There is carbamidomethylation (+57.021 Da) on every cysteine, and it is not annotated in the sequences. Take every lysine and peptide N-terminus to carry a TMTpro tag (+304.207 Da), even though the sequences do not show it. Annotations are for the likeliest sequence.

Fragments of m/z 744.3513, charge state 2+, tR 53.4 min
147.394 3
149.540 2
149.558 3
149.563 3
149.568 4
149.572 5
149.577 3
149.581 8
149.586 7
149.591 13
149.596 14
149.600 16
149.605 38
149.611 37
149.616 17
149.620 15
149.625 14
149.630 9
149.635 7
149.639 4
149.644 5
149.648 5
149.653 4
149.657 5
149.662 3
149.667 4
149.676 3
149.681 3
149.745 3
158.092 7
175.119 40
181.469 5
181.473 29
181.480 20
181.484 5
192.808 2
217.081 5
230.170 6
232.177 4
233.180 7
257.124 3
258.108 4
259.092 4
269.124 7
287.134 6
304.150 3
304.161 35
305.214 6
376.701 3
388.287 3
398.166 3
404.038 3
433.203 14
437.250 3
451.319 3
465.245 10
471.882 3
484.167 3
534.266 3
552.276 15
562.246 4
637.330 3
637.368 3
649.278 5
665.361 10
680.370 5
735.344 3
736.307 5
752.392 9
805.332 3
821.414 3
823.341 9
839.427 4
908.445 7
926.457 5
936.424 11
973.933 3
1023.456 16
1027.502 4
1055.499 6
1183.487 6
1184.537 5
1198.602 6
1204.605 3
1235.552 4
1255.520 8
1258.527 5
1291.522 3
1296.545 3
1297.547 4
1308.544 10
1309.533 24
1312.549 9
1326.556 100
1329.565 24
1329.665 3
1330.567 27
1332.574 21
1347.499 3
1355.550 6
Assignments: 175.12 y1 | 304.16 y2 | 433.20 y3 | 562.25 y4 | 649.28 y5 | 736.31 y6 | 823.34 y7 | 936.42 y8 | 1023.46 y9 | 465.25 b1 | 552.28 b2 | 665.36 b3 | 752.39 b4 | 839.43 b5 | 926.46 b6 | 1055.50 b7 | 1184.54 b8 | 158.09 y1-NH3 | 287.13 y2-NH3 | 805.33 y7-H2O | 534.27 b2-H2O | 821.41 b5-H2O | 908.45 b6-H2O | 437.25 a1 | 637.37 a3 | 1027.50 a7 | 735.34 prec-H2O++ | 305.21 tag ion
Candidate: CSLSSSEEER
How sure: 99%
Modified residues: only the fixed ones
Elemental formula: C52[13C]7H99N15[15N]2O25S
Calculated monoisotopic mass: 1486.6894 Da
Intensity explained: 28%
Bonds covered: 9 of 9
Neutral mass: 1486.688 Da

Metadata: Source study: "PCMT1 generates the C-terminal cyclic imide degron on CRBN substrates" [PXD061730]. Species listed for the study: Homo sapiens and Mus musculus. Proteolytic enzyme: trypsin. The mass spectrometer used was Orbitrap Eclipse, with HCD as the fragmentation method.